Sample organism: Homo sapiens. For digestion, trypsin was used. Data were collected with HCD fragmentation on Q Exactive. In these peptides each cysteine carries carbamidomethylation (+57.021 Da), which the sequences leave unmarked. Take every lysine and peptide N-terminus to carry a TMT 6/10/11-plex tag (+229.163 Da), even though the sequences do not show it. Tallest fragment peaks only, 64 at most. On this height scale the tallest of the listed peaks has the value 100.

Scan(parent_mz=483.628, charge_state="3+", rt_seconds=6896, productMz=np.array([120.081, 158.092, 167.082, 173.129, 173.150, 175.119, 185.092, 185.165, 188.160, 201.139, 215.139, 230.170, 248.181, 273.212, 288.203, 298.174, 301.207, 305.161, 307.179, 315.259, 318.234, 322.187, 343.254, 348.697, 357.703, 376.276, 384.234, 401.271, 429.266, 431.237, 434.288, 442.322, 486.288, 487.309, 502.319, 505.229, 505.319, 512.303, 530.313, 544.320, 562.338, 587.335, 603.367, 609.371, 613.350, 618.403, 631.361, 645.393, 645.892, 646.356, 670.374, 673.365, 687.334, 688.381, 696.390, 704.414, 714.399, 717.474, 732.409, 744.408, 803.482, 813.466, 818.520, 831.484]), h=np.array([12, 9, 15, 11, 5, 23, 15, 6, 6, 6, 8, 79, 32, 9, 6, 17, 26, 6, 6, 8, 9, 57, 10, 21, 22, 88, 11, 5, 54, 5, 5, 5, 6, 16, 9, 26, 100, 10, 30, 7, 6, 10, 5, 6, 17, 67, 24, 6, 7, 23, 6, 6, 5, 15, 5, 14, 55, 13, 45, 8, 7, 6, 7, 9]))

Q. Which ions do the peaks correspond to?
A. y1 +K 376.276; y2 +E 505.319; y3 +L 618.403; y4 +V 717.474; y5 +T 818.520; b1 +A 301.207; b2 +Q 429.266; b3 +T 530.313; b4 +T 631.361; b5 +T 732.409; b6 +V 831.484; y2-H2O 487.309; b3-H2O 512.303; b4-H2O 613.350; b5-H2O 714.399; b6-H2O 813.466; a1 273.212; a2 401.271; a3 502.319; a4 603.367; a5 704.414; a6 803.482; whole tag 230.170

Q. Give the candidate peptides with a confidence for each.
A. AQTTTVLEK
Confidence in the match: very strong

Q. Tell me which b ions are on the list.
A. b1, b2, b3, b4, b5 and b6.